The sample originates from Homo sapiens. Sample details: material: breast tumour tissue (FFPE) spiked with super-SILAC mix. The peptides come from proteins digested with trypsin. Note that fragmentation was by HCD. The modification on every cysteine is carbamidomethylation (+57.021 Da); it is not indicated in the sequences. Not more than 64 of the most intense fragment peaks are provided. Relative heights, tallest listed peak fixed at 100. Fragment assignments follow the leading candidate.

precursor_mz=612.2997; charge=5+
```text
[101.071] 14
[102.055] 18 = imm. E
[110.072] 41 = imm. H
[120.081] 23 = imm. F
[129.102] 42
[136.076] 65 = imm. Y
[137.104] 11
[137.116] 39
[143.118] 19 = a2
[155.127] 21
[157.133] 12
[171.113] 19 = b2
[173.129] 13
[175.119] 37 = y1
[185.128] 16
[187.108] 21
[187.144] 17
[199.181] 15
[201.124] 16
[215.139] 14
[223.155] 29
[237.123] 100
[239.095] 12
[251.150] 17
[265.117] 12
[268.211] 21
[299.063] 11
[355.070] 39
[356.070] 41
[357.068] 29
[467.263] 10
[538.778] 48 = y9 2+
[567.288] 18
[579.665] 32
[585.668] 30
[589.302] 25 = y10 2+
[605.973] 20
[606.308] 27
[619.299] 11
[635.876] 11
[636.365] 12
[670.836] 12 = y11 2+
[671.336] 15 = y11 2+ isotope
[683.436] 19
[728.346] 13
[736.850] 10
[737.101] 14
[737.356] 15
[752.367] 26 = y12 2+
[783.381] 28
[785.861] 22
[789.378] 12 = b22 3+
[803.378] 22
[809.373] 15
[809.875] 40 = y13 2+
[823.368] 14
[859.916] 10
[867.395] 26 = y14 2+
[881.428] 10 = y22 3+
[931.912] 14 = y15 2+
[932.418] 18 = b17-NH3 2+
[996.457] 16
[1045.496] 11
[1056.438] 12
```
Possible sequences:
#1 IGGSTDTGKHIKEN[Deamidated]DYYTPTGEFRVDR (prob. 90%)
PTMs: deamidation on N14; Precursor error: +4.8 ppm; Backbone bonds with an ion: 11 of 26; Protein: Dolichyl-diphosphooligosaccharide--protein glycosyltransferase subunit STT3A (STT3A, P46977); Organism: Homo sapiens; Order taken from the database: I1-G2, G3-T5, D6-K12, P19-E22, F23-D26